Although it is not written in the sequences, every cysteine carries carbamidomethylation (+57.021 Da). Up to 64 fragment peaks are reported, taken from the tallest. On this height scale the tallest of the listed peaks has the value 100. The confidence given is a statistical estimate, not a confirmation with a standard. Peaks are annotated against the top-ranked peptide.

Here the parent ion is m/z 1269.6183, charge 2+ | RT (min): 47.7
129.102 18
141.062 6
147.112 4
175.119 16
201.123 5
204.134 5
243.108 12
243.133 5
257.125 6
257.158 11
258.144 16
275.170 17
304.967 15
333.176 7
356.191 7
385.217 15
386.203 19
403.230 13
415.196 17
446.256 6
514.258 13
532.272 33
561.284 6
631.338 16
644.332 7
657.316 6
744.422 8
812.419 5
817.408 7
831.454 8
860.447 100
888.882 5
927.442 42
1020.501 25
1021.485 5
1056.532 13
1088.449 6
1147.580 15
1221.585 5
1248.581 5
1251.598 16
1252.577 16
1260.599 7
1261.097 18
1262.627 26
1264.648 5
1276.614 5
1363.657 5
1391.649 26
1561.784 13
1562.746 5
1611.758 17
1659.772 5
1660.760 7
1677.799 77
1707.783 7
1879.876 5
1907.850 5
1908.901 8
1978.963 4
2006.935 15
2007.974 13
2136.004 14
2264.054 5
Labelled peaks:
m/z 147.112: y1 +K
m/z 275.170: y2 +Q
m/z 403.230: y3 +Q
m/z 532.272: y4 +E
m/z 631.338: y5 +V
m/z 744.422: y6 +L
m/z 831.454: y7 +S
m/z 1147.580: y11
m/z 1262.627: y12 +D
m/z 1363.657: y13 +T
m/z 1611.758: y15 +FT
m/z 258.144: b3 +VSA
m/z 644.332: b6 +TER
m/z 812.419: b8 +PA
m/z 927.442: b9 +D
m/z 1276.614: b12 +FTT
m/z 1391.649: b13 +D
m/z 1707.783: b17
m/z 2006.935: b20 +SLV
m/z 2136.004: b21 +E
m/z 2264.054: b22 +Q
m/z 129.102: y1-H2O
m/z 257.158: y2-H2O
m/z 385.217: y3-H2O
m/z 386.203: y3-NH3
m/z 514.258: y4-H2O
m/z 1978.963: a20
m/z 1260.599: precursor-H2O²⁺
m/z 1261.097: precursor-NH3²⁺
m/z 201.123: internal SL
m/z 257.125: internal QQ
Likeliest peptide: VSATERPADFTTDASSASLVEQQK
Chance of being right: 99%
Modifications: none
Matched intensity: 48%
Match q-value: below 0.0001
Precursor neutral mass: 2537.222 Da
Residues whose order the peaks leave open: V1-A3, T4-R6, P7-A8, F10-T11, A14-A17

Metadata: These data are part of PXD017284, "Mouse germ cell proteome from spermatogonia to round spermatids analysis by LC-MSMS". This sample is of Mus musculus origin. Sample details: material: male germ cells; time: round spermatids; fraction: fraction 1. Cleaved with trypsin. Measured on Q Exactive HF (HCD).